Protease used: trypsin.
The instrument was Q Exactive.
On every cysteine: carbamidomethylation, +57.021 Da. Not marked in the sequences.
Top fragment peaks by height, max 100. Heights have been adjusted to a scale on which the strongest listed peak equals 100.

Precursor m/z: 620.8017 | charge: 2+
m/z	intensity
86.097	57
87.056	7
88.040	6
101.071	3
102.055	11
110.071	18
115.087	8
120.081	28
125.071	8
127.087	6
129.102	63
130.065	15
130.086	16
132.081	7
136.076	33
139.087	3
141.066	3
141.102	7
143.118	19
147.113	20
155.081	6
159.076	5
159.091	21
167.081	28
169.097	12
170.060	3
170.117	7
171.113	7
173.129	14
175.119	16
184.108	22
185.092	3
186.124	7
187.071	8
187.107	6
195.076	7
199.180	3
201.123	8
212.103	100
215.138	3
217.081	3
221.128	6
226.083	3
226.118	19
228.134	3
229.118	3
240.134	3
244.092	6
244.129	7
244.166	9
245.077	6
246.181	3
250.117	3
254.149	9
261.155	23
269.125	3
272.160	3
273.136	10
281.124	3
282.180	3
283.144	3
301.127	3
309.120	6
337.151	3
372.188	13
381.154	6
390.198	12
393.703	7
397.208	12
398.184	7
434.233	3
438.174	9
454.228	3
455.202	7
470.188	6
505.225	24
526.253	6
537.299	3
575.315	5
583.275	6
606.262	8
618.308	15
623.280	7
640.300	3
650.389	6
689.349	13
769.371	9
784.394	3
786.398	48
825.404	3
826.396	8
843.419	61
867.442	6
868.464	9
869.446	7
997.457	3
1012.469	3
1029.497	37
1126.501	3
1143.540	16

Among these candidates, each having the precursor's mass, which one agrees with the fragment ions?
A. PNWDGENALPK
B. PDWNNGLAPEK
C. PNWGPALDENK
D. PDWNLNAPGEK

Best fit: C

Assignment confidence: 99%
Matched peaks: 147.11 [y1]; 261.16 [y2]; 390.20 [y3]; 505.23 [y4]; 618.31 [y5]; 689.35 [y6]; 786.40 [y7]; 393.70 [y7++]; 843.42 [y8]; 1029.50 [y9]; 1143.54 [y10]; 212.10 [b2]; 398.18 [b3]; 455.20 [b4]; 129.10 [y1-H2O]; 130.09 [y1-NH3]; 244.13 [y2-NH3]; 372.19 [y3-H2O]; 769.37 [y7-NH3]; 825.40 [y8-H2O]; 826.40 [y8-NH3]; 1012.47 [y9-NH3]; 195.08 [b2-NH3]; 381.15 [b3-NH3]; 438.17 [b4-NH3]; 606.26 [b6-NH3]; 184.11 [a2]; 127.09 [internal GP-CO]; 141.10 [internal PA-CO]; 155.08 [internal GP]; 169.10 [internal PA]; 201.12 [internal LD-CO]; 217.08 [internal DE-CO]; 226.08 [internal EN-H2O]; 226.12 [internal GPA]; 229.12 [internal LD]; 244.09 [internal EN]; 245.08 [internal DE]; 273.14 [internal NW-CO]; 282.18 [internal PAL]; 301.13 [internal NW]; 397.21 [internal PALD]; 526.25 [internal PALDE]; 86.10 [imm(L/I)]; 87.06 [imm(N)]; 88.04 [imm(D)]; 102.06 [imm(E)]; 159.09 [imm(W)]